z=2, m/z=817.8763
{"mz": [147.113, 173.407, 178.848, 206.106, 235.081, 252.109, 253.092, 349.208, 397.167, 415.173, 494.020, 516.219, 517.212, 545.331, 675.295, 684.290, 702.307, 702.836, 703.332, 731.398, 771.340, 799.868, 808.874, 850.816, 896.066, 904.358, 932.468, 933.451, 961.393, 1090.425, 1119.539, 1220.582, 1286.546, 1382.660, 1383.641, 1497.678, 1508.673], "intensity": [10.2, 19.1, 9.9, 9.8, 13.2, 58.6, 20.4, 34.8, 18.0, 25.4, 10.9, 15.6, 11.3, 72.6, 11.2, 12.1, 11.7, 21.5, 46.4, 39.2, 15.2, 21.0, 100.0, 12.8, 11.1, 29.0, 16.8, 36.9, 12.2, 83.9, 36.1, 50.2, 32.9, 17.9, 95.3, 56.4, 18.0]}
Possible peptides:
  HNYTWSDGQ(+0.98)PVTTK - 98%
Modified residues: deamidation on Q9
Monoisotopic mass: 1633.7373 Da
Precursor mass error: +0.5 ppm
Explained intensity: 76%
Backbone bonds with an ion: 10 of 13
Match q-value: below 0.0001
Neutral mass: 1633.738 Da
Order not shown by the fragments: S6-D7, P10-V11
Assignments:
147.113 → y1
349.208 → y3
545.331 → y5
731.398 → y7
933.451 → y9
1119.539 → y10
1220.582 → y11
1383.641 → y12
1497.678 → y13
252.109 → b2
415.173 → b3
516.219 → b4
702.307 → b5
904.358 → b7
961.393 → b8
1090.425 → b9
1286.546 → b11
235.081 → b2-NH3
397.167 → b3-H2O
684.290 → b5-H2O
808.874 → precursor-H2O 2+

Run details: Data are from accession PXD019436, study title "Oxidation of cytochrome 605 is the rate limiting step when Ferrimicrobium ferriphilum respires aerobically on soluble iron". The origin of the sample is Ferrimicrobium acidiphilum DSM 19497. Experimental condition: strain: DSM 19497; material: cells. Protein digestion was performed with trypsin. Fragmentation: HCD; instrument: Orbitrap Fusion.